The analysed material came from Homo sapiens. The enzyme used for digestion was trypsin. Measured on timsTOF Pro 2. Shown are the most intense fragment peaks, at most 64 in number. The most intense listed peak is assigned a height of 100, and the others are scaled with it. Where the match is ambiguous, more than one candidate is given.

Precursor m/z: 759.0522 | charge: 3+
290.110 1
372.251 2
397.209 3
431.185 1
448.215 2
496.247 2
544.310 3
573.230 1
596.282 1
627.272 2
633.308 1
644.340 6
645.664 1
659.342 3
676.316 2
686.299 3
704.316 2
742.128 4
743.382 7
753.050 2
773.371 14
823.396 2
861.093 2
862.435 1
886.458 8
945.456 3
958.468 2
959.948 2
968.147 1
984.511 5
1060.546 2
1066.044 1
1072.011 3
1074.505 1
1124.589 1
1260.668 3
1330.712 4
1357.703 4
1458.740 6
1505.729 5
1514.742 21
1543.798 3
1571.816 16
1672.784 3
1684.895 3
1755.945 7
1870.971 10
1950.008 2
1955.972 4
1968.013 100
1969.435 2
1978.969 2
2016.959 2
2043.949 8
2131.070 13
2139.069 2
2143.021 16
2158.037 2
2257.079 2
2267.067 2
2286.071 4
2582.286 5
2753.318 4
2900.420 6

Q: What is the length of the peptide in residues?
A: A total of 21 residues.

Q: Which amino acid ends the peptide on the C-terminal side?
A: R = arginine.

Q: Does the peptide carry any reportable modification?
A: No, none to report.

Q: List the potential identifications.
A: GSYPDAILQAQAADKIHSSFR (99%)

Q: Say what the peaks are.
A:
290.110,b3-H2O
496.247,y4
573.230,b6-H2O
633.308,y5
686.299,b7-H2O
704.316,b7
753.050,parent-H2O³⁺
945.456,b9
984.511,y18²⁺
1060.546,y9
1066.044,y19²⁺
1458.740,y13
1571.816,y14
1684.895,y15
1755.945,y16
1870.971,y17
1950.008,y18-H2O
1968.013,y18
2131.070,y19

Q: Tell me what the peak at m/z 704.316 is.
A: m/z 704.316 is labelled b7, which refers to the first 7 residues (GSYPDAI), charge 1+.

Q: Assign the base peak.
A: You are looking at y18 at m/z 1968.013, which corresponds to the last 18 residues (PDAILQAQAADKIHSSFR), charge 1+.

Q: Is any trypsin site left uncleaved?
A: 1, on the C-terminal side of K15.